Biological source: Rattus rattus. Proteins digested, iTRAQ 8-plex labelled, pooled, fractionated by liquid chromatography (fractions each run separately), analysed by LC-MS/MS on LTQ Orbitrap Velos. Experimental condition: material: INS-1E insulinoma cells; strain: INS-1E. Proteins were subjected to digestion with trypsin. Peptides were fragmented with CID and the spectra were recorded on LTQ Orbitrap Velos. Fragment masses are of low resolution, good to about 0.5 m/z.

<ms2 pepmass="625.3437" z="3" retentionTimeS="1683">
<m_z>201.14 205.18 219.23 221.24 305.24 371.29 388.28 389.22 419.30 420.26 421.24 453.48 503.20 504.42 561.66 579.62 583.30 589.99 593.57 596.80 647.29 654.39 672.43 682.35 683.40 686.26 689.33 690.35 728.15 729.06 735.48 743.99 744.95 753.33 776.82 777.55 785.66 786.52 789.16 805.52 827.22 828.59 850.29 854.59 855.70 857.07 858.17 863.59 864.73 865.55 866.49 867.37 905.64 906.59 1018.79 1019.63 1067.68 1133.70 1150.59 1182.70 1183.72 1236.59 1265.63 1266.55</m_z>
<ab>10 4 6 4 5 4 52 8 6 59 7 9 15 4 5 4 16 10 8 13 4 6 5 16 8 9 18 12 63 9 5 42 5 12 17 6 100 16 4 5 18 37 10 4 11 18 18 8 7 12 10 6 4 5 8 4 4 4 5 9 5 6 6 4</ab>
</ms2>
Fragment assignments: y3-17 at 371.29, y3 at 388.28, y3 isotope at 389.22, b1 at 420.26, b1 isotope at 421.24, y4 at 503.20, b2 at 583.30, b5(2+) at 593.57, y8(2+) at 596.80, a3 at 654.39, b3 at 682.35, b3 isotope at 683.40, b7(2+) at 686.26, y6 at 689.33, y10(2+) at 728.15, b8(2+) at 743.99, b4 at 753.33, b10(2+) at 850.29
Candidate sequences:
1. [+304.2054]-DYVAK[+304.2054]GEDVNR: 0.99
Elemental formula: C67[13C]14H132N22[15N]2O26
Precursor error: -3.3 ppm
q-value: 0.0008
Source protein: Myotrophin (Mtpn, P62775)
Protein positions: 20-30
Neutral mass: 1873.009 Da
Order not fixed by the main ion series: G6-E7, V9-N10